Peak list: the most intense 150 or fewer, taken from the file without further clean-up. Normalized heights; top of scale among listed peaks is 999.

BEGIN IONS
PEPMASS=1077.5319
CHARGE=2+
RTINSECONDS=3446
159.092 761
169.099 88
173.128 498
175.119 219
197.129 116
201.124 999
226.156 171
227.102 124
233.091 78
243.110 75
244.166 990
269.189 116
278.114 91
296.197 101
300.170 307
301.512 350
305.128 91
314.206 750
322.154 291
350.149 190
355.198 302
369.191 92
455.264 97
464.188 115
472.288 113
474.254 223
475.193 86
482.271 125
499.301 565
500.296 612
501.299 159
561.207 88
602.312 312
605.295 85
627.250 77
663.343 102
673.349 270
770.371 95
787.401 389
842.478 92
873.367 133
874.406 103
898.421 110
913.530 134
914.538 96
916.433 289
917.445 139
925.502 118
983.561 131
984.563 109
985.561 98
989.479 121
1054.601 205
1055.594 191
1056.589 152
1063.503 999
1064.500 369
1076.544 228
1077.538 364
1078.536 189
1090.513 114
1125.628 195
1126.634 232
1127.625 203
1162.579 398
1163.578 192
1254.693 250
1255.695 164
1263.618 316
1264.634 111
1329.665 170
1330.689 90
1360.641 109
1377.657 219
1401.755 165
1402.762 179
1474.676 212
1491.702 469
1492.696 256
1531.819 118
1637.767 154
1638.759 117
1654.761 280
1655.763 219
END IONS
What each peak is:
- 244.166: y2+ +PK
- 474.254: y4+ +TE
- 602.312: y6+ +GA
- 673.349: y7+ +A
- 787.401: y8+ +N
- 916.433: y9+ +E
- 1063.503: y10+ +F
- 1162.579: y11+ +V
- 1263.618: y12+ +T
- 1377.657: y13+ +N
- 1491.702: y14+ +N
- 1654.761: y15+ +Y
- 201.124: b2+ +SL
- 314.206: b3+ +I
- 663.343: b5+ +WY
- 226.156: y2-H2O+
- 355.198: y3-H2O+
- 770.371: y8-NH3+
- 898.421: y9-H2O+
- 1360.641: y13-NH3+
- 1474.676: y14-NH3+
- 296.197: b3-H2O+
- 482.271: b4-H2O+
- 874.406: b7-NH3+
- 173.128: a2+
- 227.102: EP internal
- 243.110: NAG internal
- 278.114: YN internal
- 300.170: IW internal
- 322.154: WY-CO internal
- 350.149: WY internal
- 464.188: WYN internal
- 159.092: W immonium
- 1064.500: y10+ M+1
- 1163.578: y11+ M+1
- 1492.696: y14+ M+1
- 1655.763: y15+ M+1
Top hit: SLIWYNNTVFENAGATEPK, secure
Mods: none; Formula: C98H144N24O31; Calculated mass: 2153.0429 Da; Precursor mass error: +2.9 ppm; Explained intensity: 60%; Backbone bonds with an ion: 14 of 18; Observed mass: 2153.049 Da; Residues the ladder does not order: S1-L2, G14-A15, T16-E17, P18-K19

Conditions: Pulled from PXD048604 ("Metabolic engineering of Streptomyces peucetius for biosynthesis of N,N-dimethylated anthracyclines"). Sampled organism(s): Streptomyces peucetius subsp. caesius. The peptides result from digestion with trypsin. Mass spectrometer: Q Exactive HF. Fragmentation method: HCD.